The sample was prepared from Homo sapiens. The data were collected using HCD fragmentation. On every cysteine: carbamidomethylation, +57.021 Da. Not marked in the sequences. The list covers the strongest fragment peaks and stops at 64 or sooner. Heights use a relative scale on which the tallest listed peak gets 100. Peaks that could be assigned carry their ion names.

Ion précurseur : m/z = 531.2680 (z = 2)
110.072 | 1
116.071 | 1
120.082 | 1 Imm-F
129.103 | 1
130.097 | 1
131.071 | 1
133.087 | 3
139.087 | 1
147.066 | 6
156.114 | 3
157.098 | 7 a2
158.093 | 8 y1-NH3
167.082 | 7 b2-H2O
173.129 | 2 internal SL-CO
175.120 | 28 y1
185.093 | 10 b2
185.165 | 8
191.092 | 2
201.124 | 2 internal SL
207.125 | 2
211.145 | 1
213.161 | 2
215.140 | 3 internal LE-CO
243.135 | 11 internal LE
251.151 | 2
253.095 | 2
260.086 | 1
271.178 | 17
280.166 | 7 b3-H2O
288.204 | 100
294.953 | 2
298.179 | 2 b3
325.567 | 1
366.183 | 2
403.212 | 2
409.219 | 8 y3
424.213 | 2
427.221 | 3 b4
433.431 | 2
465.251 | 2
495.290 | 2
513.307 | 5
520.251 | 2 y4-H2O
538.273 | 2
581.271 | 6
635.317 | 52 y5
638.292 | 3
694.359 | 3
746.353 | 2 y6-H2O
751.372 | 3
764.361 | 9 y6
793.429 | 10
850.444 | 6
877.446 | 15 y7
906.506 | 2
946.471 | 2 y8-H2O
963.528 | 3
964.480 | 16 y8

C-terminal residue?
R, arginine.

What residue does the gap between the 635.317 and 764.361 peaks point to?
The separation is 129.044, consistent with glutamate (E) at residue mass 129.043.

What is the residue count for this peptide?
9 residues long.

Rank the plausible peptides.
PSLEPESFR
Est. probability: 0.99

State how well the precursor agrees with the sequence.
Error in ppm: +2.4 (calculated m/z 531.2667).